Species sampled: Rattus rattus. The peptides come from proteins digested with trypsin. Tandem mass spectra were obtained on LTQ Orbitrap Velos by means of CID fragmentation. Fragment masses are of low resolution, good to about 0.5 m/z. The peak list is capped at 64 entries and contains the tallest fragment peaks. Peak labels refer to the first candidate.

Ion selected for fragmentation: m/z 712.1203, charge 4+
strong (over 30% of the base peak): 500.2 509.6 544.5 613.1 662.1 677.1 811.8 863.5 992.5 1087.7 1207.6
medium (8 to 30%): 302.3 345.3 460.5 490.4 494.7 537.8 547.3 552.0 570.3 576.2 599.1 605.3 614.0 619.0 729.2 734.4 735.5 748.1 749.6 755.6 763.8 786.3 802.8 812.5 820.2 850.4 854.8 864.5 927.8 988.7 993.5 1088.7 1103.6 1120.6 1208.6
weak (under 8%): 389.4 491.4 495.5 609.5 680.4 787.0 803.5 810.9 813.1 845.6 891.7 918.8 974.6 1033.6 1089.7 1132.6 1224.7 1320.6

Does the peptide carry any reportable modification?
Yes. Modification list: an iTRAQ 8-plex tag on the N-terminus.

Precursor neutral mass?
(m/z − 1.00728) × 4 = 2844.452 Da.

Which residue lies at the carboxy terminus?
R (arginine).

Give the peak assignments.
389.4 = y3, 490.4 = y4, 605.3 = y5, 734.4 = y6, 992.5 = y8, 1120.6 = y9, 1207.6 = y10, 1320.6 = y11, 811.8 = y14++, 677.1 = y18+++, 345.3 = b3++, 988.7 = b6, 1087.7 = b7, 544.5 = b7++, 1224.7 = b8, 613.1 = b8++, 763.8 = b11++, 509.6 = b11+++, 820.2 = b12++, 547.3 = b12+++, 576.2 = b13+++, 927.8 = b14++, 619.0 = b14+++, 748.1 = b17+++, 786.3 = b18+++, 845.6 = y7-H2O, 974.6 = y8-H2O, 1103.6 = y9-NH3, 863.5 = y7 or b13++, 491.4 = y4 M+1, 735.5 = y6 M+1, 993.5 = y8 M+1, 1088.7 = b7 M+1, 1208.6 = y10 M+1

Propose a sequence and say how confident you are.
[iTRAQ8plex]-LRDEAVVHPGFLSQEEEDTLTR [near certain, 99%]

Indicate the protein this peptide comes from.
Alpha-ketoglutarate-dependent dioxygenase alkB homolog 7, mitochondrial (Alkbh7, M0R7T2, Rattus norvegicus), residues 29 to 50; number of other genes with the same peptide: 1.

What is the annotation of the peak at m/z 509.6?
That peak, m/z 509.6, is b11+++: the first 11 residues (LRDEAVVHPGF), charge 3+.

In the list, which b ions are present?
b3, b6, b7, b8, b11, b12, b13, b14, b17 and b18.

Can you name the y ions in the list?
y3, y4, y5, y6, y8, y9, y10, y11, y14 and y18.